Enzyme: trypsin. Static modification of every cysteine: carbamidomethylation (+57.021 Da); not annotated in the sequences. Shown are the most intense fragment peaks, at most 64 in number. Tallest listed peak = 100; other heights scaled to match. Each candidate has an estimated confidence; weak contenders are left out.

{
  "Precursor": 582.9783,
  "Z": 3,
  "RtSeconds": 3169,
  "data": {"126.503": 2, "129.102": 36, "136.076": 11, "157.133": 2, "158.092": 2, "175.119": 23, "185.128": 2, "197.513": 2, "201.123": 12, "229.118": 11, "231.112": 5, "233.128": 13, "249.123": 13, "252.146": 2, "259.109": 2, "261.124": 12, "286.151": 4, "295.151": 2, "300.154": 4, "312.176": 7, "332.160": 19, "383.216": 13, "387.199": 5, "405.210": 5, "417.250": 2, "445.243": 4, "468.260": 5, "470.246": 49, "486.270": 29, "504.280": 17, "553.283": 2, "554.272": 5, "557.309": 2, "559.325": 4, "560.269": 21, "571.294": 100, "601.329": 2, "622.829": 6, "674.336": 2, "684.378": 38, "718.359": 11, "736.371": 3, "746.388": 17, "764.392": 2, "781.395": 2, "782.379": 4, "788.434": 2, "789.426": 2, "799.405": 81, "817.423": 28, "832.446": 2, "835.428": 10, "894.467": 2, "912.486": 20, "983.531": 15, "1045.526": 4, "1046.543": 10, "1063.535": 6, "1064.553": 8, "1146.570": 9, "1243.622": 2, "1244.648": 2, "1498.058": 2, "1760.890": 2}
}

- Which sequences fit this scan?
  EFKVPYALDITSAHR
ID confidence: 0.99

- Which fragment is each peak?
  {"571.294": "y5", "799.405": "y7", "470.246": "y4", "684.378": "y6", "486.270": "b4-H2O", "817.423": "b7-H2O", "175.119": "y1", "560.269": "int. PYALD", "912.486": "y8", "332.160": "int. PYA", "746.388": "b6-H2O", "504.280": "b4", "983.531": "y9", "383.216": "y3", "249.123": "a2", "233.128": "int. PY-CO", "201.123": "int. LD-CO", "261.124": "int. PY", "136.076": "immonium Y", "229.118": "int. LD", "835.428": "b7", "1146.570": "y10", "312.176": "y2", "1063.535": "b9", "554.272": "y5-NH3", "405.210": "b3", "387.199": "b3-H2O", "445.243": "int. PYAL", "782.379": "y7-NH3", "286.151": "y5²⁺", "300.154": "int. ALD", "1045.526": "b9-H2O", "553.283": "y5-H2O", "185.128": "int. AL", "1243.622": "y11", "894.467": "y8-H2O", "295.151": "y2-NH3", "781.395": "y7-H2O", "157.133": "int. AL-CO", "259.109": "b2-H2O", "158.092": "y1-NH3", "601.329": "b5", "674.336": "b12-NH3²⁺", "764.392": "b6"}